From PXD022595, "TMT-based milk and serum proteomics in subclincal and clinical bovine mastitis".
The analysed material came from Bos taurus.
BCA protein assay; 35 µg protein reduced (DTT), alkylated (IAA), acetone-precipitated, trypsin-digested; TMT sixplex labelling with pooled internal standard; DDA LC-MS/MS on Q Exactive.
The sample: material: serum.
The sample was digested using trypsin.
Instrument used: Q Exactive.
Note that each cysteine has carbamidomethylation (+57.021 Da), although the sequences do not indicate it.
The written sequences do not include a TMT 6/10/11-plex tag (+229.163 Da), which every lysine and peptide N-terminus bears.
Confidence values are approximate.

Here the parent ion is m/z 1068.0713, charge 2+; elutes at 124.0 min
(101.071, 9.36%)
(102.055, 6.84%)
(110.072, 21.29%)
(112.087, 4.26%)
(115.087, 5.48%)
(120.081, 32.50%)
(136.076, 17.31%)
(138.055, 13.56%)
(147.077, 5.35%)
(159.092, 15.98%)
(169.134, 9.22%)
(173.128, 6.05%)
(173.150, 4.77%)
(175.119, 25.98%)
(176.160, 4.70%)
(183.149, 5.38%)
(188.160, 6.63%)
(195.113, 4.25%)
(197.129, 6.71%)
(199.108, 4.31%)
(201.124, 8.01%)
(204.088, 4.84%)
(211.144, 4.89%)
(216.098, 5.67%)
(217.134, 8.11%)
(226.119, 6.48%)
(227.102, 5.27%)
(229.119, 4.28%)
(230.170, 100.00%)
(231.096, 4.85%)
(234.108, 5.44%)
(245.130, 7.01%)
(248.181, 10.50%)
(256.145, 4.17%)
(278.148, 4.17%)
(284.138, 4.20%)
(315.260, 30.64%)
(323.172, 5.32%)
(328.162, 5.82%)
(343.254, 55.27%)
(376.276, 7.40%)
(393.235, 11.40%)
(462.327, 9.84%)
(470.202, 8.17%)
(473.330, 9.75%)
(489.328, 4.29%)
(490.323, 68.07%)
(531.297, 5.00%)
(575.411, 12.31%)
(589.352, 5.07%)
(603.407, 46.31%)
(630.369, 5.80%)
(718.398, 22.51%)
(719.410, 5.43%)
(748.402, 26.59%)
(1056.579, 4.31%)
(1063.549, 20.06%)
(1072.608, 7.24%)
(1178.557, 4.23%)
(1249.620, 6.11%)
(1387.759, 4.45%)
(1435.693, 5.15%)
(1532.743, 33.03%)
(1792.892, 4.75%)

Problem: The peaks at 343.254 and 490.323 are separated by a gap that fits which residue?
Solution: That is a gap of 147.069, so it matches phenylalanine (F) (residue mass 147.068).

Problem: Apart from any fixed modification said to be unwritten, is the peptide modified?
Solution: No modification to report.

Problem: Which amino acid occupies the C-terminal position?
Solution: R, that is, arginine.

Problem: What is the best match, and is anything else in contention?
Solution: IFLPWADLSDLMVTER
Estimated probability: 99%

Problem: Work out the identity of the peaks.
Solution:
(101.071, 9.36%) ?
(102.055, 6.84%) Imm-E
(110.072, 21.29%) ?
(112.087, 4.26%) Imm-R-NH3
(115.087, 5.48%) ?
(120.081, 32.50%) Imm-F
(136.076, 17.31%) ?
(138.055, 13.56%) ?
(147.077, 5.35%) ?
(159.092, 15.98%) Imm-W
(169.134, 9.22%) ?
(173.128, 6.05%) internal-LS-CO
(173.150, 4.77%) ?
(175.119, 25.98%) y1
(176.160, 4.70%) ?
(183.149, 5.38%) internal-LP-CO
(188.160, 6.63%) ?
(195.113, 4.25%) ?
(197.129, 6.71%) ?
(199.108, 4.31%) ?
(201.124, 8.01%) internal-LS
(204.088, 4.84%) ?
(211.144, 4.89%) internal-LP
(216.098, 5.67%) ?
(217.134, 8.11%) ?
(226.119, 6.48%) ?
(227.102, 5.27%) ?
(229.119, 4.28%) internal-DL
(230.170, 100.00%) whole tag
(231.096, 4.85%) internal-TE
(234.108, 5.44%) ?
(245.130, 7.01%) internal-LM
(248.181, 10.50%) ?
(256.145, 4.17%) internal-PW-CO
(278.148, 4.17%) ?
(284.138, 4.20%) internal-PW
(315.260, 30.64%) a1
(323.172, 5.32%) ?
(328.162, 5.82%) ?
(343.254, 55.27%) b1
(376.276, 7.40%) ?
(393.235, 11.40%) ?
(462.327, 9.84%) a2
(470.202, 8.17%) internal-PWAD
(473.330, 9.75%) ?
(489.328, 4.29%) ?
(490.323, 68.07%) b2
(531.297, 5.00%) ?
(575.411, 12.31%) a3
(589.352, 5.07%) ?
(603.407, 46.31%) b3
(630.369, 5.80%) ?
(718.398, 22.51%) ?
(719.410, 5.43%) ?
(748.402, 26.59%) y6
(1056.579, 4.31%) ?
(1063.549, 20.06%) y9
(1072.608, 7.24%) b7
(1178.557, 4.23%) y10
(1249.620, 6.11%) y11
(1387.759, 4.45%) b10
(1435.693, 5.15%) y12
(1532.743, 33.03%) y13
(1792.892, 4.75%) y15

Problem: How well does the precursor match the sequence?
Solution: Against the calculated m/z of 1068.0741, the error is -2.6 ppm.